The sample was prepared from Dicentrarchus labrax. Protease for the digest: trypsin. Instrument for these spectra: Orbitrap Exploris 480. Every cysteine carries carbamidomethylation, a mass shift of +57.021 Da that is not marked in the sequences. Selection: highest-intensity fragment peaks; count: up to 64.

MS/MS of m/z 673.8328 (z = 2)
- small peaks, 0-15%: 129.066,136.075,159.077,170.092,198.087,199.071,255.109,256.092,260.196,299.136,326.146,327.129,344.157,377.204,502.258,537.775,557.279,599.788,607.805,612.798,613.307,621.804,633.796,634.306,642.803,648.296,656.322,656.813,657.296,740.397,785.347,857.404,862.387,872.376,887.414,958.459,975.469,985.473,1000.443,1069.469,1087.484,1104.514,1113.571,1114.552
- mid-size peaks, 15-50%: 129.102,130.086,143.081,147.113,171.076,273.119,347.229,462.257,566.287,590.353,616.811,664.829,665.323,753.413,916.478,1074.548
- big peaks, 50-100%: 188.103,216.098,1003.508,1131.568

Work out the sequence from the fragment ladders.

The neutral mass calculated from the precursor m/z 673.8328 and charge 2+ is 1345.651 Da.

Here is the y series, read from the C-terminus and starting from water plus a proton (19.018):
y1 147.113: +128.095 = K
y2 260.196: +113.083 = L/I
y3 347.229: +87.033 = S
y4 462.257: +115.028 = D
y5 590.353: +128.096 = K
y6 753.413: +163.060 = Y
y7 916.478: +163.065 = Y
y8 1003.508: +87.030 = S
y9 1074.548: +71.040 = A
y10 1131.568: +57.020 = G
What remains between the final y ion and the whole peptide (MH+)? 215.09 = a gap (could be N + T, or Q + S, in either order)

With a proton (1.007) as the starting point, the b ladder from the N-terminus reads:
b2 216.098: +215.091 = a gap (could be N + T, or Q + S, in either order)
b3 273.119: +57.021 = G
b4 344.157: +71.038 = A
b ion 1000.443: +656.286 = a gap of unknown composition
Step from the final b ion to the whole peptide (MH+ - H2O): 328.20 = a gap of unknown composition

Together the steps give [gap 215.091]GASYYKDSLK, with each open stretch written as its mass. Mass does not tell L from I, so L stands for either.

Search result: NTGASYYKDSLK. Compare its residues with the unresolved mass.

- NT: calculated 215.091, observed 215.091
Whole peptide: calculated 1345.651 Da, measured 1345.651.

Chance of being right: 0.99
Labelled peaks: [(1131.568, "y10"), (216.098, "b2"), (1003.508, "y8"), (188.103, "a2"), (147.113, "y1"), (566.287, "y10 2+"), (753.413, "y6"), (616.811, "y11 2+"), (129.102, "y1-H2O"), (665.323, "parent-NH3 2+"), (916.478, "y7"), (273.119, "b3"), (1074.548, "y9"), (347.229, "y3"), (664.829, "parent-H2O 2+"), (130.086, "y1-NH3"), (590.353, "y5"), (462.257, "y4"), (502.258, "y8 2+"), (198.087, "b2-H2O"), (344.157, "b4"), (255.109, "b3-H2O"), (129.066, "int GA"), (607.805, "y11-H2O 2+"), (136.075, "imm(Y)"), (537.775, "y9 2+"), (1000.443, "b9"), (159.077, "int TG"), (260.196, "y2"), (327.129, "b4-NH3"), (199.071, "b2-NH3"), (326.146, "b4-H2O"), (557.279, "y10-H2O 2+"), (1114.552, "y10-NH3"), (1069.469, "b10-H2O"), (256.092, "b3-NH3")]